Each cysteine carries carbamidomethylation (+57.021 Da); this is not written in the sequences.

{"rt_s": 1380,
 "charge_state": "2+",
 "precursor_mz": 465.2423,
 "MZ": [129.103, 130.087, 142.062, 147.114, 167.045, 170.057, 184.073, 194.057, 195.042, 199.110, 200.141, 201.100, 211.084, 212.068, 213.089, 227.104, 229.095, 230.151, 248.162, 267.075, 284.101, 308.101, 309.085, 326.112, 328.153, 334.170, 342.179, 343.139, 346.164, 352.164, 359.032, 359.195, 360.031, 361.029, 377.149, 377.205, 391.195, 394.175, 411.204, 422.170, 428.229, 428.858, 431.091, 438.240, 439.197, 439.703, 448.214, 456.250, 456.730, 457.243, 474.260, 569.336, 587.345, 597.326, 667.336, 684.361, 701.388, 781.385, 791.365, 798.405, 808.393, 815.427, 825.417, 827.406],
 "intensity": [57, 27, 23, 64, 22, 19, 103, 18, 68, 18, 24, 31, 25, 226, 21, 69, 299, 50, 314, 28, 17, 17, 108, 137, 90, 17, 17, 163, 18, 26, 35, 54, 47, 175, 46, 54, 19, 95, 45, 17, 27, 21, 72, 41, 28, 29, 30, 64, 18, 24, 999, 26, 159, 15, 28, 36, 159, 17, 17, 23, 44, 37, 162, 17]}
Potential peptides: {"NNNIPETK": "very high"}
PTMs: none; Molecular formula: C38H64N12O15; Calculated mass: 928.4614 Da; Precursor mass error: +9.3 ppm; Bonds covered: 7 of 7; Source protein: Amyloid-beta A4 precursor protein-binding family A member 2 (APBA2, Q99767); Location: 339-346; Protein's organism: Homo sapiens; Neutral mass: 928.470 Da; Order not fixed by the main ion series: none
Peak identities: y1 at 147.114 | y2 at 248.162 | y3 at 377.205 | y4 at 474.260 | y5 at 587.345 | y6 at 701.388 | y7 at 815.427 | b2 at 229.095 | b3 at 343.139 | y1-H2O at 129.103 | y1-NH3 at 130.087 | y2-H2O at 230.151 | y3-H2O at 359.195 | y4-H2O at 456.250 | y5-H2O at 569.336 | y6-NH3 at 684.361 | y7-NH3 at 798.405 | b2-H2O at 211.084 | b2-NH3 at 212.068 | b3-NH3 at 326.112 | b4-NH3 at 439.197 | a2 at 201.100 | precursor-NH3^2+ at 456.730 | internal-PE-CO at 199.110 | internal-PE at 227.104 | internal-PET at 328.153 | internal-NNI at 342.179

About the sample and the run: Taxon: Homo sapiens. Fragmentation technique: HCD.